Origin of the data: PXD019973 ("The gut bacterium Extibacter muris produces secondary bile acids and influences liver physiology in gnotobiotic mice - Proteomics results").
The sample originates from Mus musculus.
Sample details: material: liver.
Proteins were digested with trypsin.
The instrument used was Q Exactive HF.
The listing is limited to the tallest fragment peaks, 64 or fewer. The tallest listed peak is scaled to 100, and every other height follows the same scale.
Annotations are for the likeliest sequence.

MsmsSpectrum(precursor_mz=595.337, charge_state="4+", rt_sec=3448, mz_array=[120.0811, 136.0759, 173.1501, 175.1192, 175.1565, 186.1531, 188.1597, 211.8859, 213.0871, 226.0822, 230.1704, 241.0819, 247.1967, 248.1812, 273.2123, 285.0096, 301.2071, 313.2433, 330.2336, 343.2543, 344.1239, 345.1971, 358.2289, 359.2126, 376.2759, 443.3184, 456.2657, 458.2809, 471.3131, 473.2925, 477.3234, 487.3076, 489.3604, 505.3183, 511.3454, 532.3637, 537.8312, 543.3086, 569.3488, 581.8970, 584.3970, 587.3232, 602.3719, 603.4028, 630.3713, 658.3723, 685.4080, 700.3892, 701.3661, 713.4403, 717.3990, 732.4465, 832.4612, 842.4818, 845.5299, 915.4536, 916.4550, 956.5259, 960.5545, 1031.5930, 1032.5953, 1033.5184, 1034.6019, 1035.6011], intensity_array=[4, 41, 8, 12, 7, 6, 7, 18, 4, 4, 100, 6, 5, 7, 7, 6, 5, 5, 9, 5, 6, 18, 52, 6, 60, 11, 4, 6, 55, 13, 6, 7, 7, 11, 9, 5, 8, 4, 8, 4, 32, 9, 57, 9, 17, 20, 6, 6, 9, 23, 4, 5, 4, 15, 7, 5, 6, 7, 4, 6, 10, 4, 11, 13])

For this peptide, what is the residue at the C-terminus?
Lysine, written K.

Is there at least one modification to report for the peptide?
Yes, the following: a TMT 6/10/11-plex tag on the N-terminus, a TMT 6/10/11-plex tag on K10 and a TMT 6/10/11-plex tag on K14.

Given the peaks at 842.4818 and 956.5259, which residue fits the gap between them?
That is a gap of 114.0441, so it matches asparagine (N) (residue mass 114.0429).

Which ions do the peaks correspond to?
376.2759 -> y1 +K(+229.16), 505.3183 -> y2 +E, 602.3719 -> y3 +P, 717.3990 -> y4 +D, 537.8312 -> y5^2 +K(+229.16), 630.3713 -> y7^2 +GQ, 358.2289 -> b1 +(+229.16)-Q, 471.3131 -> b2 +I, 584.3970 -> b3 +L, 713.4403 -> b4 +E, 842.4818 -> b5 +E, 956.5259 -> b6 +N, 487.3076 -> y2-H2O, 330.2336 -> a1, 443.3184 -> a2, 213.0871 -> internal-DP, 473.2925 -> internal-K(+229.16)D, 658.3723 -> internal-GQK(+229.16)D, 136.0759 -> imm(Y), 230.1704 -> cleaved tag

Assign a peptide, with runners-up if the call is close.
(+229.16)-QILEENYGQK(+229.16)DPEK(+229.16)
ID confidence: very strong
Other candidates: none

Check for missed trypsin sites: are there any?
n = 1; after K10.

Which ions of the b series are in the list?
b1, b2, b3, b4, b5 and b6.

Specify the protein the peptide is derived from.
Farnesyl pyrophosphate synthase (Fdps, Q920E5), residues 284 to 297.

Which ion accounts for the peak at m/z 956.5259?
Assignment for m/z 956.5259: b6, i.e. the first 6 residues (QILEEN), charge 1+.